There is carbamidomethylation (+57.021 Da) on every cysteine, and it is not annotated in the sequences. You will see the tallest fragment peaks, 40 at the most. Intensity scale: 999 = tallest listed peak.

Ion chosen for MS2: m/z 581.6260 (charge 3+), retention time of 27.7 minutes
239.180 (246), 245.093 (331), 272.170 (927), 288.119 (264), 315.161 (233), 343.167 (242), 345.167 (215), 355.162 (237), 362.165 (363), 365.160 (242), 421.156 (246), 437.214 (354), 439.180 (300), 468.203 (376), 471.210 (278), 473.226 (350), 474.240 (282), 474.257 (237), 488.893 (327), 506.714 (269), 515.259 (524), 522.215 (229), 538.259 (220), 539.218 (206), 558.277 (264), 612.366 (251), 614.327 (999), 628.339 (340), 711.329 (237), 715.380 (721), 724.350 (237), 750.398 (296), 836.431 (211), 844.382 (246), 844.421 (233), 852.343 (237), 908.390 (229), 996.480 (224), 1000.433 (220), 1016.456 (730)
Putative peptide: AGDVITAVN[+0.9840]GETVQDPR
Posterior probability: 98%
PTMs: deamidation on N9
Monoisotopic mass: 1741.8483 Da
Mass error: +4.5 ppm
Bond coverage: 10 of 16
Protein: Probable periplasmic serine endoprotease DegP-like (htrA, P0C114)
Measured neutral mass: 1741.856 Da
Residues the ladder does not order: G2-D3, I5-A7, N9-G10, Q14-D15, P16-R17
Assignments: [(272.170, "y2 +PR"), (515.259, "y4 +QD"), (614.327, "y5 +V"), (715.380, "y6 +T"), (844.421, "y7 +E"), (1016.456, "y9 +N[+0.9840]G"), (558.277, "y10^2+ +V"), (750.398, "y14^2+"), (836.431, "y16^2+ +GD"), (343.167, "b4"), (628.339, "b7 +ITA"), (288.119, "GET internal")]

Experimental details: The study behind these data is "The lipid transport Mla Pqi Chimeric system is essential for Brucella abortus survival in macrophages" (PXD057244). The sample was taken from Brucella abortus. Proteins were subjected to digestion with trypsin. The instrument used was timsTOF Pro.